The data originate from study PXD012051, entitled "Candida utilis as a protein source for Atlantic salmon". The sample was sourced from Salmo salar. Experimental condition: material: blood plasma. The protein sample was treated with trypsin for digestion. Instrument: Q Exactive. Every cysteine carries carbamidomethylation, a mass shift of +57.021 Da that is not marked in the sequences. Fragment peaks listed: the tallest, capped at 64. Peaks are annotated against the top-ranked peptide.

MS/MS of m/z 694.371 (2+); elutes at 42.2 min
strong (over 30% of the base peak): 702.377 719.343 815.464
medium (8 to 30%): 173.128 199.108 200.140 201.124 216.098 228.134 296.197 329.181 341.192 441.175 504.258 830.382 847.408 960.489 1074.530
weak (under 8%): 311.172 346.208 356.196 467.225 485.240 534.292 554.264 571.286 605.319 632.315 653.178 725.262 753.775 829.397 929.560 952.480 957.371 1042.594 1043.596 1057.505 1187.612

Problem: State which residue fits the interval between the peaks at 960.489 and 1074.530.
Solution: The gap amounts to 114.041; the matching residue is asparagine (N) at residue mass 114.043.

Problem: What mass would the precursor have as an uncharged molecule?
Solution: Subtract 1.00728 from the m/z and multiply the result by 2: 1386.727 Da.

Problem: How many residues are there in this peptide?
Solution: It has 12 residues.

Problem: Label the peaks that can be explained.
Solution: 341.192 -> y3+; 504.258 -> y4+; 632.315 -> y5+; 719.343 -> y6+; 847.408 -> y7+; 960.489 -> y8+; 1074.530 -> y9+; 1187.612 -> y10+; 201.124 -> b2+; 829.397 -> y7-H2O+; 830.382 -> y7-NH3+; 1057.505 -> y9-NH3+; 296.197 -> b3-H2O+; 173.128 -> a2+; 200.140 -> int(LN-CO); 216.098 -> int(QS); 228.134 -> int(LN); 311.172 -> int(TLN-H2O); 329.181 -> int(TLN)

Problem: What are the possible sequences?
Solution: VTLNLQSQYHGK
Certainty: very strong

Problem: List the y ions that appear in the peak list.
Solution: y3, y4, y5, y6, y7, y8, y9 and y10.

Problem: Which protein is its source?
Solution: Alpha-2-macroglobulin (LOC106580921, A0A1S3NRT6), residues 1353 to 1364.

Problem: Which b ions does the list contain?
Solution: b2.